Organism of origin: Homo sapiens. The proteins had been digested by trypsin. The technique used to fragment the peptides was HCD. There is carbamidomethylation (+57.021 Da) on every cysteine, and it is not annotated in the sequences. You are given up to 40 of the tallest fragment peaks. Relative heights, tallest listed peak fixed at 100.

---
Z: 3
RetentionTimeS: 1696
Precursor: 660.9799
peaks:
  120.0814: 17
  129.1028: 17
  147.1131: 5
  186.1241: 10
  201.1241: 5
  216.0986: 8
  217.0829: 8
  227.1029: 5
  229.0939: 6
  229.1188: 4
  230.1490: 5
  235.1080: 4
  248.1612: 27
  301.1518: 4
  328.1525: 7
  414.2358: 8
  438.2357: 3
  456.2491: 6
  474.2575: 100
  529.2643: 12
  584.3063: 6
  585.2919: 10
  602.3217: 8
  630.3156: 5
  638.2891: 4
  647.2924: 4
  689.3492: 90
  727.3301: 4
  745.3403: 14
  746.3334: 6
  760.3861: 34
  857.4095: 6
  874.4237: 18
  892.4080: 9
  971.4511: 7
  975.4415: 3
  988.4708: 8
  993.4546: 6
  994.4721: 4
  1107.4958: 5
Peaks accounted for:
* 147.1131 = y1 +K
* 248.1612 = y2 +T
* 474.2575 = y4 +PE
* 602.3217 = y5 +Q
* 689.3492 = y6 +S
* 760.3861 = y7 +A
* 874.4237 = y8 +N
* 988.4708 = y9 +N
* 186.1241 = b2 +GK
* 301.1518 = b3 +D
* 414.2358 = b4 +L
* 529.2643 = b5 +D
* 630.3156 = b6 +T
* 745.3403 = b7 +D
* 892.4080 = b8 +F
* 993.4546 = b9 +T
* 1107.4958 = b10 +N
* 129.1028 = y1-H2O
* 230.1490 = y2-H2O
* 456.2491 = y4-H2O
* 229.1188 = y4-NH3^2+
* 584.3063 = y5-H2O
* 585.2919 = y5-NH3
* 857.4095 = y8-NH3
* 971.4511 = y9-NH3
* 727.3301 = b7-H2O
* 975.4415 = b9-H2O
* 216.0986 = internal TN
* 217.0829 = internal DT
* 227.1029 = internal PE
* 229.0939 = internal NN
* 328.1525 = internal PET
* 120.0814 = imm F
Putative peptide: GKDLDTDFTNNASQPETK [99%]
Elemental formula: C82H129N23O34; Calculated monoisotopic mass: 1979.9072 Da; Matched intensity: 94%; Bonds covered: 15 of 17; From protein: Carboxypeptidase D (CPD, O75976); Position in protein: 1060-1077; Species: Homo sapiens; Order not fixed by the main ion series: G1-K2, P15-E16